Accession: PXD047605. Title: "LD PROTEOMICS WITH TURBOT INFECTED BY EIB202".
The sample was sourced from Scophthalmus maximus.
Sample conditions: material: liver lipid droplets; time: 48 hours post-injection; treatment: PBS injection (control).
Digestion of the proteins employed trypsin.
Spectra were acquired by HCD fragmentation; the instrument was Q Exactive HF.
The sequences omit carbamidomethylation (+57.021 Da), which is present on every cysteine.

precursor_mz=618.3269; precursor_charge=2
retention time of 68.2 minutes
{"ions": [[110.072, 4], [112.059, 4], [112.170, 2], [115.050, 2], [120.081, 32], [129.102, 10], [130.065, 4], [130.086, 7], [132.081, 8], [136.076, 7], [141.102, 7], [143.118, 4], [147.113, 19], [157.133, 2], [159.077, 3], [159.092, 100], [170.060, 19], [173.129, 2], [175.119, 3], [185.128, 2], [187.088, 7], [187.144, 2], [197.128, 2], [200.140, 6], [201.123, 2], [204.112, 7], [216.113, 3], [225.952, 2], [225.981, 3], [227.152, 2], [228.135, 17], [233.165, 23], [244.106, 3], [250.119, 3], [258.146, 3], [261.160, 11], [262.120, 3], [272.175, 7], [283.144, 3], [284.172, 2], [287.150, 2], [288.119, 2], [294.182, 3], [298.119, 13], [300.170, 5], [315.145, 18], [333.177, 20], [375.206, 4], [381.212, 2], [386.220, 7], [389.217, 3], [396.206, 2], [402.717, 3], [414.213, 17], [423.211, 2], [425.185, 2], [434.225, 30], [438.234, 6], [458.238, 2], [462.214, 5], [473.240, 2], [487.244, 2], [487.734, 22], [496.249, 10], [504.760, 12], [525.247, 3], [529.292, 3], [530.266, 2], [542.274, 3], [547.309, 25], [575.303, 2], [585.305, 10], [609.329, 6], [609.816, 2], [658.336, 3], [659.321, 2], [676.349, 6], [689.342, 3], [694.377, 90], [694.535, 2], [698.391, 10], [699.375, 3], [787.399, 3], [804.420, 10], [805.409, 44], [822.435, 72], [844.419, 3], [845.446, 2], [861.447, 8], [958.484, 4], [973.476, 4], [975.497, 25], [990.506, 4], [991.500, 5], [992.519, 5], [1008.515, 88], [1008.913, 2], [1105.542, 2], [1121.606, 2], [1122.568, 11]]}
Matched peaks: 147.113 (y1), 333.177 (y3), 434.225 (y4), 547.309 (y5), 694.377 (y6), 822.435 (y7), 1008.515 (y8), 504.760 (y8²⁺), 1121.606 (y9), 115.050 (b2), 228.135 (b3), 414.213 (b4), 542.274 (b5), 689.342 (b6), 129.102 (y1-H2O), 130.086 (y1-NH3), 258.146 (y2-H2O), 804.420 (y7-H2O), 805.409 (y7-NH3), 402.717 (y7-H2O²⁺), 990.506 (y8-H2O), 496.249 (y8-NH3²⁺), 396.206 (b4-H2O), 525.247 (b5-NH3), 200.140 (a3), 386.220 (a4), 609.816 (p-NH3²⁺), 159.077 (int. TG), 272.175 (int. IW-CO), 287.150 (int. WQ-CO), 288.119 (int. TGE), 300.170 (int. IW), 315.145 (int. WQ), 389.217 (int. QFL), 462.214 (int. WQF), 120.081 (imm. F), 159.092 (imm. W)
Proposed peptide: GGIWQFLTGEK
Confidence: 99%
Not ruled out: none
Mods: none
Formula: C58H86N14O16
Precursor error: +3.7 ppm
Explained intensity: 68%
Observed mass: 1234.639 Da
Order not shown by the fragments: G9-E10
Looks chimeric with: IFNYLFGSFK (2+), giving 261.160 (b2), 294.182 (y2), 375.206 (b3), 381.212 (y3), 438.234 (y4), 585.305 (y5), 698.391 (y6), 861.447 (y7), 975.497 (y8), 1122.568 (y9)